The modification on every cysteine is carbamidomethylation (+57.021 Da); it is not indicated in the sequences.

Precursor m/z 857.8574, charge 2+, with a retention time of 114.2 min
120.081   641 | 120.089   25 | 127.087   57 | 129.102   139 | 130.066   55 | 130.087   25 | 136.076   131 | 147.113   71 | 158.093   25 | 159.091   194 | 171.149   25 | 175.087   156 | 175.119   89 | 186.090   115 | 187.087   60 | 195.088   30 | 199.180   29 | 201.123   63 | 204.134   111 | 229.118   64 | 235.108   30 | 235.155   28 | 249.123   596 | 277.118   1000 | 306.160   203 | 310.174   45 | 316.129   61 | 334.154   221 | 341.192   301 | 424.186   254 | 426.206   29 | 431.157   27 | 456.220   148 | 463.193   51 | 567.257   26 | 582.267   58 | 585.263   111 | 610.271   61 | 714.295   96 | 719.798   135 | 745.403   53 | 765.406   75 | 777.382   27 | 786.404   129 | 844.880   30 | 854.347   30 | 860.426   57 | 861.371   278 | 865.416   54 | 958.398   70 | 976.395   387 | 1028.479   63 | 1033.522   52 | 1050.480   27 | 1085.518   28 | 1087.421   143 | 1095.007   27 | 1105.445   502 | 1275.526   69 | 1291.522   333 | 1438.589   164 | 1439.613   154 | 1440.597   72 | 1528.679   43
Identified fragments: 120.081 = immonium F; 129.102 = y(1)-H2O; 130.087 = y(1)-NH3; 147.113 = y(1); 159.091 = immonium W; 195.088 = HG internal; 204.134 = y(2); 249.123 = a(2); 277.118 = b(2); 306.160 = FW-CO internal; 316.129 = WE internal; 334.154 = FW internal; 341.192 = y(3); 424.186 = b(3); 431.157 = WED internal; 456.220 = y(4); 567.257 = y(5)-H2O; 582.267 = a(4); 585.263 = y(5); 610.271 = b(4); 714.295 = y(6); 719.798 = y(11)^2+; 861.371 = y(7); 958.398 = y(8)-H2O; 976.395 = y(8); 1087.421 = y(9)-H2O; 1105.445 = y(9); 1291.522 = y(10); 1438.589 = y(11)
Likeliest peptide: FEFWEDFEEDHGK
ID confidence: 99%
Mods: none
Mass error: +3.2 ppm
Intensity explained: 76%
Bond coverage: 11 of 12
Source protein: Chromodomain-helicase-DNA-binding protein 2 (CHD2, O14647)
Position in protein: 668-680
Observed mass: 1713.700 Da

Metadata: Sampled organism(s): Homo sapiens. The digest was prepared with trypsin. Which fragmentation method? HCD.